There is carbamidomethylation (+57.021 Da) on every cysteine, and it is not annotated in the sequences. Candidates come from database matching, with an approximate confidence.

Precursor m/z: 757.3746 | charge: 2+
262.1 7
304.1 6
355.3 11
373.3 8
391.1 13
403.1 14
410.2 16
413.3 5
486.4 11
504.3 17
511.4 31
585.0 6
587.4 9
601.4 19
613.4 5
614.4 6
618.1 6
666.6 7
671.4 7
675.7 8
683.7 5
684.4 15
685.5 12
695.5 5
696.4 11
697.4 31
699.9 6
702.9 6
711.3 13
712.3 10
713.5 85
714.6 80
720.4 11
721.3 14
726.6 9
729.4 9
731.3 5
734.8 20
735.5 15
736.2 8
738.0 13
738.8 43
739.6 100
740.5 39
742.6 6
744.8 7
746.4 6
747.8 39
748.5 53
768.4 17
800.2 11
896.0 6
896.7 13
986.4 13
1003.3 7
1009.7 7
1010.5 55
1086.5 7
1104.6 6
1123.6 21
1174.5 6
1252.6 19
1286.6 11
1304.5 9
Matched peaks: 410.2 (y4); 511.4 (y5 +T); 697.4 (y6 +W); 768.4 (y7 +A); 896.7 (y8 +Q); 1010.5 (y9 +N); 1123.6 (y10 +L); 1252.6 (y11 +E); 262.1 (b2 +CT); 391.1 (b3 +E); 504.3 (b4 +L); 746.4 (b6 +NQ); 1003.3 (b8 +AW); 1104.6 (b9 +T); 1304.5 (b11 +SL); 373.3 (b3-H2O); 486.4 (b4-H2O); 601.4 (b5-NH3); 729.4 (b6-NH3); 800.2 (b7-NH3); 986.4 (b8-NH3); 1086.5 (b9-H2O); 1174.5 (b10-NH3); 1286.6 (b11-H2O); 748.5 (precursor-H2O²⁺)
Interpretation: CTELNQAWTSLGK(+6) - 99%
Formula: C58[13C]6H102N18O22S
Calculated mass: 1512.7338 Da
Share of listed intensity explained: 38%
Cleavages seen: 9 of 12
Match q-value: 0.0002
Species: Mus musculus
Residues whose order the peaks leave open: C1-T2, S10-L11, G12-K13

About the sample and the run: The material is from Mus musculus. Sample details: strain: TtT/GF; material: cultured cells; silac mix: vehicle (light) and SB431542 TGFβ receptor I inhibitor (heavy); fraction: fraction 8. The proteins underwent trypsin digestion. Tandem mass spectra were obtained on LTQ Orbitrap. MS2 resolution: low (0.5 m/z tolerance).